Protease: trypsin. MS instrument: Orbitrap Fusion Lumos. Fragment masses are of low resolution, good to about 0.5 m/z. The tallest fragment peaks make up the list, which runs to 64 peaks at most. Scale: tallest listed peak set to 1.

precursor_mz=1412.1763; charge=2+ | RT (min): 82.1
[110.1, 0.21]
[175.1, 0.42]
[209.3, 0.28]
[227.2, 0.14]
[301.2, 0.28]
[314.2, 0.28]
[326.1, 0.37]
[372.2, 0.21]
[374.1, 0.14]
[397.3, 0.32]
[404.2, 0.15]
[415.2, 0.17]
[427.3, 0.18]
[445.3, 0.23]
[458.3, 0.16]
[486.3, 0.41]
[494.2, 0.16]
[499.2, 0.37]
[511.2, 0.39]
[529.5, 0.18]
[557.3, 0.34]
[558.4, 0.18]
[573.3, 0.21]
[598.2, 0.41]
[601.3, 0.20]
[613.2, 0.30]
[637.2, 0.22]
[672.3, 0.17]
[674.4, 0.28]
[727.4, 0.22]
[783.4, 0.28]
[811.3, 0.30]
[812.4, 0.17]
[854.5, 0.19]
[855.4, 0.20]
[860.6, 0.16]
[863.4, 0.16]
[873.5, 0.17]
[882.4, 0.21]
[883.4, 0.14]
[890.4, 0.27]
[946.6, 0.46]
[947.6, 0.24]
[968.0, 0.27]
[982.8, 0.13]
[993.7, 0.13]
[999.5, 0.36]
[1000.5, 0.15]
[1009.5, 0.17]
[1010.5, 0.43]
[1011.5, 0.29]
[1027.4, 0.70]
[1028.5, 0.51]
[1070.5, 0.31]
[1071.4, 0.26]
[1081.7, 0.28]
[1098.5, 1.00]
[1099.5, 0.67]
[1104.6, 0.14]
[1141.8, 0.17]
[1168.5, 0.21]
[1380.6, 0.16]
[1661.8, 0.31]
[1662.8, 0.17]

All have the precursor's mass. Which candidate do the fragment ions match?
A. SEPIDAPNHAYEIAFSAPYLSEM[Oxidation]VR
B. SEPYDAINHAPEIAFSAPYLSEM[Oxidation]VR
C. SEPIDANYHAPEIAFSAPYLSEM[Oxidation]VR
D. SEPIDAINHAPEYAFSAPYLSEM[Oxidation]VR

Option C: SEPIDANYHAPEIAFSAPYLSEM[Oxidation]VR.

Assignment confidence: firm, 99%
Ion assignments: 110.1 imm. H | 175.1 y1 | 314.2 b3 | 404.2 y3-NH3 | 427.3 b4 | 613.2 b6 | 637.2 y5 | 727.4 b7 | 854.5 y15-H2O 2+ | 873.5 b8-NH3 | 890.4 b8 | 999.5 a9 | 1009.5 b9-H2O | 1010.5 y8 | 1011.5 y8 isotope | 1027.4 b9 | 1028.5 b9 isotope | 1070.5 a10 | 1098.5 b10 | 1099.5 b10 isotope | 1141.8 y20 2+ | 1168.5 y10